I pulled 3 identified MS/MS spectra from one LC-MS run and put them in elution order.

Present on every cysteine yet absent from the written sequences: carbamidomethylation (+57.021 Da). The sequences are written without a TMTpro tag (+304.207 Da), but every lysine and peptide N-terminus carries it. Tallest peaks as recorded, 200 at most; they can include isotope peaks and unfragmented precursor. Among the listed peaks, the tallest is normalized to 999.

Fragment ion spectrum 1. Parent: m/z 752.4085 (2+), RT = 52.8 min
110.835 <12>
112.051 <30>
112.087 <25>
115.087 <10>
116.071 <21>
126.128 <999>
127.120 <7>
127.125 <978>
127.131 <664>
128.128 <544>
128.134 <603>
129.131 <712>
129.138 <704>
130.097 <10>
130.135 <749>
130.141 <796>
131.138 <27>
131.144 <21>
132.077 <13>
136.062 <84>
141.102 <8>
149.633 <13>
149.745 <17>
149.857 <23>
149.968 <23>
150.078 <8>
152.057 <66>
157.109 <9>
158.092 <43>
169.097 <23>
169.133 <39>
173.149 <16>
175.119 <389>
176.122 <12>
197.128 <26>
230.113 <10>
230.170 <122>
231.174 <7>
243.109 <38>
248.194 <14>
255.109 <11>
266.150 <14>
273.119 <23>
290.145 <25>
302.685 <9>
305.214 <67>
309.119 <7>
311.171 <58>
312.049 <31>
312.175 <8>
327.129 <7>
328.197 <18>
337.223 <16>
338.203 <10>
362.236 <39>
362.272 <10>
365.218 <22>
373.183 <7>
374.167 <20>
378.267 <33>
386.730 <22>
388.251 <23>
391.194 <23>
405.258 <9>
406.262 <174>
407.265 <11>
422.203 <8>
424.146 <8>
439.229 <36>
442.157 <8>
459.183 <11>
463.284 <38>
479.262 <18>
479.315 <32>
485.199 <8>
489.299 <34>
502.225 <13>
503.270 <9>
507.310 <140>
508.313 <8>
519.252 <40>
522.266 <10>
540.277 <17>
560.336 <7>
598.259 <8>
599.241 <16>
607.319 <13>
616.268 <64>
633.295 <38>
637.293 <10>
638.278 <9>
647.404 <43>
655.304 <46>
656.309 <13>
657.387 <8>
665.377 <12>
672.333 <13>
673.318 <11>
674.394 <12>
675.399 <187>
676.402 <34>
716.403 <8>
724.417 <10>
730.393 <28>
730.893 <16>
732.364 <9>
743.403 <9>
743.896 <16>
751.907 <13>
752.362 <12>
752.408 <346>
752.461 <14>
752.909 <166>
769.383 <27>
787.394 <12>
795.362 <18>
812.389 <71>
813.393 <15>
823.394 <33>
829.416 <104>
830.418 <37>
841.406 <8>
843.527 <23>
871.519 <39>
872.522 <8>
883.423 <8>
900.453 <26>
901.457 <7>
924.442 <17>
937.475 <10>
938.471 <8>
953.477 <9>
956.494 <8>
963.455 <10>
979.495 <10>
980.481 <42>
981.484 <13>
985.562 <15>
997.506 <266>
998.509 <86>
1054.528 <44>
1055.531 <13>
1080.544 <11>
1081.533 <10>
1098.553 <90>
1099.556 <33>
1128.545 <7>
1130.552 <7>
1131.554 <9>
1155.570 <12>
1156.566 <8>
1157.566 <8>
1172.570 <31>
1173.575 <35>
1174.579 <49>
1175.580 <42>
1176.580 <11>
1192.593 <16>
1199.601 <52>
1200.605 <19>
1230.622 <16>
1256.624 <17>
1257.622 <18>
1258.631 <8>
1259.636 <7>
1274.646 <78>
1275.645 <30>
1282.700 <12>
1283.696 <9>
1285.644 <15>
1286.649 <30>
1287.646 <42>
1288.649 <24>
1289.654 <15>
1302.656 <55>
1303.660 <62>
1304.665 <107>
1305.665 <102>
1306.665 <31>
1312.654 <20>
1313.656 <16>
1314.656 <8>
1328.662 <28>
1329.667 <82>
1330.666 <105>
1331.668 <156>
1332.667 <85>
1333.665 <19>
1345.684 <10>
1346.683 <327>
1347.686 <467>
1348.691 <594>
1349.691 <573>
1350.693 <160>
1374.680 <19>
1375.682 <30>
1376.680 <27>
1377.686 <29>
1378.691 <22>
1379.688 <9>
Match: TTPAPVNQTDR, 0.99
Ions assigned:
175.119: y1
290.145: y2
391.194: y3
519.252: y4
633.295: y5
732.364: y6
829.416: y7
900.453: y8
997.506: y9
1098.553: y10
406.262: b1
507.310: b2
675.399: b4
871.519: b6
985.562: b7
157.109: y1-18
158.092: y1-17
273.119: y2-17
373.183: y3-18
374.167: y3-17
502.225: y4-17
616.268: y5-17
812.389: y7-17
883.423: y8-17
979.495: y9-18
980.481: y9-17
1080.544: y10-18
1081.533: y10-17
489.299: b2-18
657.387: b4-18
378.267: a1
479.315: a2
647.404: a4
843.527: a6
743.403: precursor-18^2+
743.896: precursor-17^2+
752.408: precursor^2+
266.150: int(PAP)
311.171: int(PVN)
365.218: int(PAPV)
439.229: int(PVNQ)
459.183: int(NQTD)
479.262: int(PAPVN)
540.277: int(PVNQT)
607.319: int(PAPVNQ)
655.304: int(PVNQTD)
112.087: imm R-17
305.214: whole tag
126.128: reporter
127.120: reporter
127.125: reporter
127.131: reporter
128.128: reporter
128.134: reporter
129.131: reporter
129.138: reporter
130.135: reporter
130.141: reporter
131.138: reporter
131.144: reporter
176.122: y1 isotope
312.175: int(PVN) isotope
407.265: b1 isotope
508.313: b2 isotope
656.309: int(PVNQTD) isotope
676.402: b4 isotope
752.909: precursor^2+ isotope
813.393: y7-17 isotope
830.418: y7 isotope
872.522: b6 isotope
901.457: y8 isotope
981.484: y9-17 isotope
998.509: y9 isotope
1099.556: y10 isotope

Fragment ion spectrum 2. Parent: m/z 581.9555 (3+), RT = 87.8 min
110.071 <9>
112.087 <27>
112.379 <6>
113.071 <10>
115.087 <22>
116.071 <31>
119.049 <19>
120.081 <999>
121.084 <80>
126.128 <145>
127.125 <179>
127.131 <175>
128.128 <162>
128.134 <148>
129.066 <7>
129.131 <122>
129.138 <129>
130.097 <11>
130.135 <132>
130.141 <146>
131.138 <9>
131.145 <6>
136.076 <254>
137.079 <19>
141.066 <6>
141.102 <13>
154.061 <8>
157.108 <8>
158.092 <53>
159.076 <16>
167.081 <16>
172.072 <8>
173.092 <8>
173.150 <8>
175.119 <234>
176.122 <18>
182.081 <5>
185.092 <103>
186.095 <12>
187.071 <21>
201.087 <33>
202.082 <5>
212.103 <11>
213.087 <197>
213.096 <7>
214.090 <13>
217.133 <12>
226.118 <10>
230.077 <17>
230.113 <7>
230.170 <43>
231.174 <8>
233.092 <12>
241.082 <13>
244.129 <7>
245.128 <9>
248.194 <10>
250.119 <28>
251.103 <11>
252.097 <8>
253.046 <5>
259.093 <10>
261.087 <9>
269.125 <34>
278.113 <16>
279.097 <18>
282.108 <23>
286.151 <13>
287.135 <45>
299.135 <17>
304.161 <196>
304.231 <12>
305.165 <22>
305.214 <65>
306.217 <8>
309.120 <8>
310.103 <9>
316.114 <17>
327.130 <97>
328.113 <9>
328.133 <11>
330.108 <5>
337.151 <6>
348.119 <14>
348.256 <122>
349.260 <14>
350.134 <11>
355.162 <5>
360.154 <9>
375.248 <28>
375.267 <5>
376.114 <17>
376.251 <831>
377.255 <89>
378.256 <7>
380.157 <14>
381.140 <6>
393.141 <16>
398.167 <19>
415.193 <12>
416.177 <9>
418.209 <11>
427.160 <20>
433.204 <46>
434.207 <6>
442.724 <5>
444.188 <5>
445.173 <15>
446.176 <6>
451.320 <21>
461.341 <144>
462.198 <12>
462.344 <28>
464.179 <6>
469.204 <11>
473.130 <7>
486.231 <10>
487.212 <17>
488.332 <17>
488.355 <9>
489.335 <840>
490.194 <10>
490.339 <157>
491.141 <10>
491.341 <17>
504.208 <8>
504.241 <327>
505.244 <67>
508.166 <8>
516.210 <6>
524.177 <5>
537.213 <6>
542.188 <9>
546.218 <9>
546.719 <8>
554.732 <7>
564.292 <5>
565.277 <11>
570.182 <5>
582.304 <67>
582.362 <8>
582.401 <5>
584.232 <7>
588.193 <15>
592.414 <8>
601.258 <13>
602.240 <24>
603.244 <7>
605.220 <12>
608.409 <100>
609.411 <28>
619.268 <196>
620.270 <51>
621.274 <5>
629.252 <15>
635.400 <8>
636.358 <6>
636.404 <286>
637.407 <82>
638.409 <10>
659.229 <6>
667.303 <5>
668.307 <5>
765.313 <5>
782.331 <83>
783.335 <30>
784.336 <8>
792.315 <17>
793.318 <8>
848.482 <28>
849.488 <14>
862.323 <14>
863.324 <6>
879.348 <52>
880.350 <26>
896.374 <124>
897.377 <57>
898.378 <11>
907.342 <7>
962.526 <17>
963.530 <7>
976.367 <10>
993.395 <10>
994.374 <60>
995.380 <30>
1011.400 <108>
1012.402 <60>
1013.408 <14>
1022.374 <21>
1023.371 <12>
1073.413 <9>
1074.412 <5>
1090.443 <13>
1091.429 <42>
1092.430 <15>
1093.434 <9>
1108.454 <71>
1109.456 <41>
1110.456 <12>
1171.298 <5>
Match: AIFPDNYDAEER, 0.99
Ions assigned:
175.119: y1
304.161: y2
433.204: y3
504.241: y4
619.268: y5
782.331: y6
896.374: y7
1011.400: y8
1108.454: y9
554.732: y9^2+
376.251: b1
489.335: b2
636.404: b3
848.482: b5
962.526: b6
157.108: y1-18
158.092: y1-17
286.151: y2-18
287.135: y2-17
415.193: y3-18
416.177: y3-17
486.231: y4-18
487.212: y4-17
601.258: y5-18
602.240: y5-17
879.348: y7-17
993.395: y8-18
994.374: y8-17
1090.443: y9-18
1091.429: y9-17
546.218: y9-17^2+
348.256: a1
461.341: a2
608.409: a3
159.076: int(DA-28)
173.092: int(AE-28)
185.092: int(PD-28)
187.071: int(DA)
201.087: int(AE)
202.082: int(DN-28)
213.087: int(PD)
217.133: int(FP-28)
230.077: int(DN)
241.082: int(EE-18)
245.128: int(FP)
250.119: int(NY-28)
251.103: int(YD-28)
259.093: int(EE)
278.113: int(NY)
279.097: int(YD)
316.114: int(DAE)
327.130: int(PDN)
350.134: int(YDA)
360.154: int(FPD)
393.141: int(DNY)
464.179: int(NYDA)
490.194: int(PDNY)
508.166: int(DNYD)
605.220: int(PDNYD)
112.087: imm R-17
120.081: imm F
136.076: imm Y
305.214: whole tag
126.128: reporter
127.125: reporter
127.131: reporter
128.128: reporter
128.134: reporter
129.131: reporter
129.138: reporter
130.135: reporter
130.141: reporter
131.138: reporter
131.145: reporter
121.084: imm F isotope
137.079: imm Y isotope
176.122: y1 isotope
186.095: int(PD-28) isotope
214.090: int(PD) isotope
305.165: y2 isotope
306.217: whole tag isotope
328.133: int(PDN) isotope
349.260: a1 isotope
377.255: b1 isotope
378.256: b1 2nd isotope
434.207: y3 isotope
462.344: a2 isotope
490.339: b2 isotope
491.341: b2 2nd isotope
505.244: y4 isotope
546.719: y9-17^2+ isotope
603.244: y5-17 isotope
609.411: a3 isotope
620.270: y5 isotope
621.274: y5 2nd isotope
637.407: b3 isotope
638.409: b3 2nd isotope
783.335: y6 isotope
784.336: y6 2nd isotope
849.488: b5 isotope
880.350: y7-17 isotope
897.377: y7 isotope
898.378: y7 2nd isotope
963.530: b6 isotope
995.380: y8-17 isotope
1012.402: y8 isotope
1013.408: y8 2nd isotope
1092.430: y9-17 isotope
1093.434: y9-17 2nd isotope
1109.456: y9 isotope
1110.456: y9 2nd isotope

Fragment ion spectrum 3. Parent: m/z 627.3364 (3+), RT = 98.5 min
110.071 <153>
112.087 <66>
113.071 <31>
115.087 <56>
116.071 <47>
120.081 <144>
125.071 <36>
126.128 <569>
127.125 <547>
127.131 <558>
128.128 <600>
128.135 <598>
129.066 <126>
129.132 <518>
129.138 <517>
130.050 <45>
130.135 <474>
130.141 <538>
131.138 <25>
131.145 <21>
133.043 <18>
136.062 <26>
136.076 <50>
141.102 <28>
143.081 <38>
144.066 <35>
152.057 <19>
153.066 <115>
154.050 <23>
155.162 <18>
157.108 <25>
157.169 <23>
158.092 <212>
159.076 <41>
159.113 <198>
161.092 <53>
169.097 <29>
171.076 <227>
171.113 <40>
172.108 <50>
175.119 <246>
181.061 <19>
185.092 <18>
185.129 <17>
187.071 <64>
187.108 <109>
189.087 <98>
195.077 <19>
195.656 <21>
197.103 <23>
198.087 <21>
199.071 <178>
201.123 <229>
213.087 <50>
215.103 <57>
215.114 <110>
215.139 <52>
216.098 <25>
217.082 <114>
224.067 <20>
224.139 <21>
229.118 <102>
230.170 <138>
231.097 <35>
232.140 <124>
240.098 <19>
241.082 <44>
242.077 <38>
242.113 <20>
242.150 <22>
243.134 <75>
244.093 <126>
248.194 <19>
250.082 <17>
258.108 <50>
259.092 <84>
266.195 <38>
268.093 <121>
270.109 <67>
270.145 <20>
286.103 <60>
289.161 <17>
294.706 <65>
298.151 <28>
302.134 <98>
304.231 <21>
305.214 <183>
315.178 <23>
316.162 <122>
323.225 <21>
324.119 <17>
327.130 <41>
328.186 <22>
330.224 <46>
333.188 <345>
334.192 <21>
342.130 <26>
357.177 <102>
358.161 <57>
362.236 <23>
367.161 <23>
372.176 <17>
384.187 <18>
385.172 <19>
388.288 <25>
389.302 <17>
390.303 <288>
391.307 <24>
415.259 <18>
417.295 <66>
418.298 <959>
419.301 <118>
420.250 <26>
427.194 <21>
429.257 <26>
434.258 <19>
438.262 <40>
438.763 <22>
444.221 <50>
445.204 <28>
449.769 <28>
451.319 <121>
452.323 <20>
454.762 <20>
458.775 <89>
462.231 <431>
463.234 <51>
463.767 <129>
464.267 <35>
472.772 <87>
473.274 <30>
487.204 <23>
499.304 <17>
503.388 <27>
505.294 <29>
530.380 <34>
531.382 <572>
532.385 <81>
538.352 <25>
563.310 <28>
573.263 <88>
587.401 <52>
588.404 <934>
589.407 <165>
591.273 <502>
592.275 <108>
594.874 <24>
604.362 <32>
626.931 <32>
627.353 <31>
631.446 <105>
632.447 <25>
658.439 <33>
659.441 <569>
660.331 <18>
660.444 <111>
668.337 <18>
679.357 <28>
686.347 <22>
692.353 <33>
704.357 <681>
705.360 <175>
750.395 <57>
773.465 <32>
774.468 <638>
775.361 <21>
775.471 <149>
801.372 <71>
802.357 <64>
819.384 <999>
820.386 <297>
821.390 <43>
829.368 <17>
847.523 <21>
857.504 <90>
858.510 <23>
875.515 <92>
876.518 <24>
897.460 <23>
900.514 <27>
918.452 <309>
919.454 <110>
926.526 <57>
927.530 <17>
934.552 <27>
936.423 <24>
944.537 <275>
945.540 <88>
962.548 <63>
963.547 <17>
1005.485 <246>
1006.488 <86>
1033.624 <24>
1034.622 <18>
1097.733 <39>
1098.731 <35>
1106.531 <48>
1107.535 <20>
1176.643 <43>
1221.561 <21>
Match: ILGADTSVDLEETGR, 0.99
Ions assigned:
175.119: y1
232.140: y2
333.188: y3
462.231: y4
591.273: y5
704.357: y6
819.384: y7
918.452: y8
1005.485: y9
1106.531: y10
1221.561: y11
418.298: b1
531.382: b2
588.404: b3
659.441: b4
774.468: b5
875.515: b6
962.548: b7
1176.643: b9
157.108: y1-18
158.092: y1-17
215.114: y2-17
315.178: y3-18
316.162: y3-17
444.221: y4-18
445.204: y4-17
573.263: y5-18
686.347: y6-18
801.372: y7-18
802.357: y7-17
857.504: b6-18
944.537: b7-18
390.303: a1
503.388: a2
631.446: a4
847.523: a6
934.552: a7
129.066: int(GA)
159.076: int(TG)
159.113: int(SV-28)
161.092: int(TS-28)
169.097: int(SV-18)
171.076: int(TS-18)
171.113: int(LG)
187.071: int(AD)
187.108: int(SV)
189.087: int(TS)
199.071: int(DT-18)
201.123: int(DL-28)
213.087: int(ET-18)
215.103: int(VD)
215.139: int(LE-28)
217.082: int(DT)
229.118: int(DL)
231.097: int(ET)
241.082: int(EE-18)
242.150: int(LGA)
243.134: int(LE)
244.093: int(GAD)
259.092: int(EE)
302.134: int(SVD)
328.186: int(VDL)
357.177: int(LGAD)
358.161: int(DLE)
372.176: int(LEE)
487.204: int(DLEE)
112.087: imm R-17
305.214: whole tag
126.128: reporter
127.125: reporter
127.131: reporter
128.128: reporter
128.135: reporter
129.132: reporter
129.138: reporter
130.135: reporter
130.141: reporter
131.138: reporter
131.145: reporter
334.192: y3 isotope
391.307: a1 isotope
419.301: b1 isotope
463.234: y4 isotope
532.385: b2 isotope
589.407: b3 isotope
592.275: y5 isotope
632.447: a4 isotope
660.444: b4 isotope
705.360: y6 isotope
775.471: b5 isotope
820.386: y7 isotope
821.390: y7 2nd isotope
858.510: b6-18 isotope
876.518: b6 isotope
919.454: y8 isotope
945.540: b7-18 isotope
963.547: b7 isotope
1006.488: y9 isotope
1107.535: y10 isotope

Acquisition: The sample analysed here came from Homo sapiens. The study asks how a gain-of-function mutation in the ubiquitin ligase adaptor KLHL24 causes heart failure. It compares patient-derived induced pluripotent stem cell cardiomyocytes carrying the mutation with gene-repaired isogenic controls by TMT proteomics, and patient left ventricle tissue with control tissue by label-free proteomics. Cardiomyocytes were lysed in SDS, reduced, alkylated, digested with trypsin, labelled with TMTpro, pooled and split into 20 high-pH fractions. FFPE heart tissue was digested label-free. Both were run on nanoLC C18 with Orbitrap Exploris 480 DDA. Peptides were produced with trypsin as the protease. MS instrument: Orbitrap Exploris 480 | fragmentation: HCD.